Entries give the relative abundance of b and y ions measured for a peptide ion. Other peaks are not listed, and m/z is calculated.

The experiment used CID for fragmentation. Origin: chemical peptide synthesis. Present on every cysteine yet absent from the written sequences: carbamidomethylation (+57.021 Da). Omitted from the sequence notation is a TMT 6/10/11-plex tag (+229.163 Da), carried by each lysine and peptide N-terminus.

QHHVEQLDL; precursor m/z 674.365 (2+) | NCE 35
247.129 1 y2
358.229 2 b1
360.213 1 y3
366.211 4 b4^2+
430.732 6 b5^2+
488.271 3 y4
494.762 30 b6^2+
495.288 32 b2
551.304 42 b7^2+
608.817 100 b8^2+
617.314 9 y5
632.347 9 b3
716.383 2 y6
731.415 16 b4
853.441 4 y7
860.458 9 b5
988.516 2 b6
990.500 1 y8

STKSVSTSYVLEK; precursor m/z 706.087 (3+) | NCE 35
317.202 2 b1
359.239 1 y4^2+
376.276 28 y1
388.258 4 b3^2+
431.774 8 b4^2+
440.771 1 y5^2+
481.308 23 b5^2+
484.287 1 y6^2+
505.318 39 y2
524.824 13 b6^2+
534.811 1 y7^2+
575.348 19 b7^2+
618.402 100 y3
627.861 2 y9^2+
671.377 3 y10^2+
717.471 28 y4
749.930 66 b10^2+
775.508 1 b3
806.472 45 b11^2+
850.006 2 y11^2+
862.540 3 b4
870.993 21 b12^2+
880.534 20 y5
900.530 9 y12^2+
961.608 4 b5
967.566 9 y6
1068.614 6 y7
1155.646 11 y8
1236.720 1 b8
1254.714 3 y9
1341.746 3 y10

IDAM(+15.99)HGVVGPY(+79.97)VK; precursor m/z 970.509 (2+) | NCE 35
343.254 7 b1
376.276 30 y1
458.281 37 b2
475.344 7 y2
485.255 2 b7^2+
529.318 8 b3
563.300 1 b9^2+
564.307 1 y8^2+
611.826 2 b10^2+
632.836 4 y9^2+
676.354 8 b4
706.354 2 y10^2+
718.374 4 y3
733.341 2 b11^2+
741.872 3 y11^2+
799.386 10 y12^2+
813.413 23 b5
815.427 26 y4
870.434 13 b6
872.448 100 y5
1068.571 54 b8
1070.585 13 y7
1125.592 9 b9
1127.606 18 y8
1222.645 1 b10
1264.665 6 y9
1411.701 2 y10
1465.675 2 b11
1482.738 15 y11
1564.743 8 b12
1597.765 2 y12

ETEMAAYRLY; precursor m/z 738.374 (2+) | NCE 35
295.165 3 y2
343.187 1 y5^2+
359.213 13 b1
444.226 1 y7^2+
451.266 2 y3
460.260 4 b2
559.271 1 y9^2+
589.303 28 b3
591.295 100 b8^2+
614.330 6 y4
647.837 35 b9^2+
685.367 7 y5
720.344 22 b4
756.404 13 y6
791.381 23 b5
862.418 47 b6
887.444 24 y7
1016.487 8 y8
1025.481 14 b7
1117.535 26 y9

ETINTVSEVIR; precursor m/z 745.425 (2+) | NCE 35
288.203 9 y2
351.711 4 y6^2+
359.213 64 b1
387.271 44 y3
402.235 1 y7^2+
459.256 5 y8^2+
460.260 59 b2
515.798 3 y9^2+
516.314 11 y4
566.322 2 y10^2+
573.345 52 b3
603.346 33 y5
687.387 56 b4
702.414 46 y6
788.435 56 b5
803.462 33 y7
887.504 58 b6
917.505 85 y8
974.536 21 b7
1030.589 47 y9
1103.578 82 b8
1131.637 100 y10
1202.647 67 b9
1315.731 62 b10

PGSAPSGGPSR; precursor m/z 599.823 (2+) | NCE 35
175.119 14 y1
262.151 2 y2
280.643 10 y6^2+
327.223 3 b1
329.169 6 y7^2+
359.204 7 y3
364.688 1 y8^2+
384.244 21 b2
408.204 8 y9^2+
416.225 13 y4
436.715 9 y10^2+
471.276 60 b3
473.247 14 y5
542.314 100 b4
560.279 24 y6
639.366 10 b5
657.331 86 y7
726.398 29 b6
728.369 32 y8
783.420 31 b7
815.401 24 y9
840.441 64 b8
872.422 28 y10
937.494 2 b9
1024.526 40 b10